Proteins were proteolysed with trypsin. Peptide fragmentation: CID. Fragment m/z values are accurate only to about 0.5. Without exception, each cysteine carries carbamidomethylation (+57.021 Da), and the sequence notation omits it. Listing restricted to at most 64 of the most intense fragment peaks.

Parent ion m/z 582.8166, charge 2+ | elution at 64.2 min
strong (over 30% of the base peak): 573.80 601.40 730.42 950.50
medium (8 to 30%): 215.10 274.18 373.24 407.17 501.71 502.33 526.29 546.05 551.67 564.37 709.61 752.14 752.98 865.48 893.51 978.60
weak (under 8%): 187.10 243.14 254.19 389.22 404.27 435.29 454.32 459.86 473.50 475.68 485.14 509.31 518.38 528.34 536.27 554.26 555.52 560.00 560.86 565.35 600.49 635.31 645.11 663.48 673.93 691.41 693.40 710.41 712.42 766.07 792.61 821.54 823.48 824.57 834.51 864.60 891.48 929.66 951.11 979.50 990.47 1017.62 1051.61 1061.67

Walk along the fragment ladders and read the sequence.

The precursor's neutral mass is 1163.619 Da, given m/z 582.8166 and charge 2+.

y series, C-terminal residue first, counted from water plus a proton (19.018):
y2 274.18: +255.16 = tentatively R + V, order unknown
y3 373.24: +99.06 = V
y4 502.33: +129.09 = E
y5 601.40: +99.07 = V
y6 730.42: +129.02 = E
y7 893.51: +163.09 = Y
y8 950.50: +56.99 = G
y9 1051.61: +101.11 = T
Interval from the last y ion to the full peptide (MH+): 113.02 = L/I

b series read N-terminus first; origin at a proton (1.007):
b2 215.10: +214.09 = tentatively D + V, or L/I + T, order unknown
b4 435.29: +220.19 = tentatively G + Y, order unknown
b5 564.37: +129.08 = E
b6 663.48: +99.11 = V
b8 891.48: +228.00 = tentatively D + L/I, or E + V, or M + P, or N + N, order unknown
b9 990.47: +98.99 = V
Last b ion to whole peptide (MH+, less water): 156.15 = R

The peptide assignment is LTGYEVEVVR, for which the calculated mass is 1163.619 Da. The mass differences alone cannot distinguish L from I.

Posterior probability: 0.99
Peaks accounted for: 187.10 is a(2); 215.10 is b(2); 254.19 is b(3)-H2O; 274.18 is y(2); 373.24 is y(3); 407.17 is a(4); 435.29 is b(4); 502.33 is y(4); 526.29 is y(9)(2+); 536.27 is a(5); 564.37 is b(5); 565.35 is b(5) isotope; 573.80 is p-H2O(2+); 601.40 is y(5); 663.48 is b(6); 712.42 is y(6)-H2O; 730.42 is y(6); 891.48 is b(8); 893.51 is y(7); 950.50 is y(8); 990.47 is b(9); 1051.61 is y(9)